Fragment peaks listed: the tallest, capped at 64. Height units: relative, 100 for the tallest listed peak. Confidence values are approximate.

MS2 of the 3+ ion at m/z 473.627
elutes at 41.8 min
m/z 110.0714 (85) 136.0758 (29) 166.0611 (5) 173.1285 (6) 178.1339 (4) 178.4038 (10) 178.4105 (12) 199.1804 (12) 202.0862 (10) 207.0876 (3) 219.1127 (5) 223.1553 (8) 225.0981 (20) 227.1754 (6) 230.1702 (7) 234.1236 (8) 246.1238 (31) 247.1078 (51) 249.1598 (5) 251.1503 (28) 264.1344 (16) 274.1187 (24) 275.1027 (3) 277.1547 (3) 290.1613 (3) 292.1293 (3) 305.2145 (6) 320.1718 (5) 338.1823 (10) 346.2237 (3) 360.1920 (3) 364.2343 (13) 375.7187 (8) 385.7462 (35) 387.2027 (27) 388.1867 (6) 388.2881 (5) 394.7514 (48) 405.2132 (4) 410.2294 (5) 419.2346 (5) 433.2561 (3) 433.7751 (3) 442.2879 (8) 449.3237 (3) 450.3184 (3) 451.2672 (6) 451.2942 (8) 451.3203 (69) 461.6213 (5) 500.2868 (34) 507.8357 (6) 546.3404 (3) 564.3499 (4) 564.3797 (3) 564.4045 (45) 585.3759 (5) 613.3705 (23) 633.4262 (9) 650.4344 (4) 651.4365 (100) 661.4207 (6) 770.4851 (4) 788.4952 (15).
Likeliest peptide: QYLLLHSLK[+304.2071]
Probability correct: 99%
Modified residues: a TMTpro tag on K9; Molecular formula: C61[13C]7H112N14[15N]2O16; Protein: Cullin-associated NEDD8-dissociated protein 1 (CAND1, Q86VP6); Protein's organism: Homo sapiens; Precursor neutral mass: 1417.859 Da; Order not shown by the fragments: Q1-Y2
Peak assignments: 110.0714 immonium H, 136.0758 immonium Y, 199.1804 internal LL-CO, 207.0876 internal HS-H2O, 223.1553 internal LH-CO, 225.0981 internal HS, 227.1754 internal LL, 249.1598 internal YL-CO, 251.1503 internal LH, 264.1344 a2, 274.1187 b2-H2O, 275.1027 b2-NH3, 277.1547 internal YL, 292.1293 b2, 305.2145 cleaved tag, 320.1718 internal LHS-H2O, 338.1823 internal LHS, 364.2343 internal LLH, 375.7187 b6-H2O++, 385.7462 y4-H2O++, 387.2027 b3-H2O, 388.1867 b3-NH3, 394.7514 y4++, 405.2132 b3, 419.2346 b7-H2O++, 442.2879 y5-H2O++, 451.2672 internal LLHS, 451.2942 y5++, 451.3203 y1, 500.2868 b4-H2O, 507.8357 y6++, 564.3797 y7++, 564.4045 y2, 613.3705 b5-H2O, 633.4262 y3-H2O, 651.4365 y3, 770.4851 y4-H2O, 788.4952 y4

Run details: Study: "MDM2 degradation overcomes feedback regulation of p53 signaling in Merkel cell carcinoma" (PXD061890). The origin of the sample is Homo sapiens. Proteins were cut into peptides with trypsin. Instrument: Orbitrap Fusion Lumos, HCD.